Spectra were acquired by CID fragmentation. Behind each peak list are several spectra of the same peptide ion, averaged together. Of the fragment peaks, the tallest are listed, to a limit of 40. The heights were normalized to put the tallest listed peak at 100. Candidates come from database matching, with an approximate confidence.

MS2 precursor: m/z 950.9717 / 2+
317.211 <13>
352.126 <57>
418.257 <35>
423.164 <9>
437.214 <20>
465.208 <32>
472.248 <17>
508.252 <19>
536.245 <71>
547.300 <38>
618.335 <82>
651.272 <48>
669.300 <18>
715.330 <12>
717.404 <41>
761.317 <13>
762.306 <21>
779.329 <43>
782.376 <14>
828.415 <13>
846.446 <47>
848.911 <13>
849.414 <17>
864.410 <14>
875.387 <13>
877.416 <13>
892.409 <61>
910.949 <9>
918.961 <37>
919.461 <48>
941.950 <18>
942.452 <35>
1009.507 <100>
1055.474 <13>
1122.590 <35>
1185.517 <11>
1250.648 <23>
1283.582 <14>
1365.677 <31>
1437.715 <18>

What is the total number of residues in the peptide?
It has 17 residues.

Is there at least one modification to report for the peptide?
Yes, it carries oxidation on M3.

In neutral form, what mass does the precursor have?
Applying (m/z − 1.00728) × 2 yields 1899.929 Da.

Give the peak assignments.
mz,ion
317.21,y3
418.26,y4
547.30,y5
618.34,y6
717.40,y7
846.45,y8
1009.51,y9
1122.59,y10
1250.65,y11
1365.68,y12
848.91,y15++
877.42,y16++
352.13,b3
465.21,b4
536.25,b5
651.27,b6
779.33,b7
892.41,b8
1055.47,b9
1283.58,b11
472.25,b5-CH4SO
715.33,b7-CH4SO
761.32,b7-H2O
762.31,b7-NH3
828.42,b8-CH4SO
875.39,b8-NH3
437.21,a4
508.25,a5
864.41,a8
918.96,parent-CH4SO++
941.95,parent-H2O++
942.45,parent-NH3++
849.41,y15++ isotope
919.46,parent-CH4SO++ isotope

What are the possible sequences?
FGM[Oxidation]LADQIYEVAETLGK 0.99

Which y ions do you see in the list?
y3, y4, y5, y6, y7, y8, y9, y10, y11, y12, y15 and y16.

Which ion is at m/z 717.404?
The ion y7 gives the peak at m/z 717.404; it corresponds to the last 7 residues (VAETLGK), charge 1+.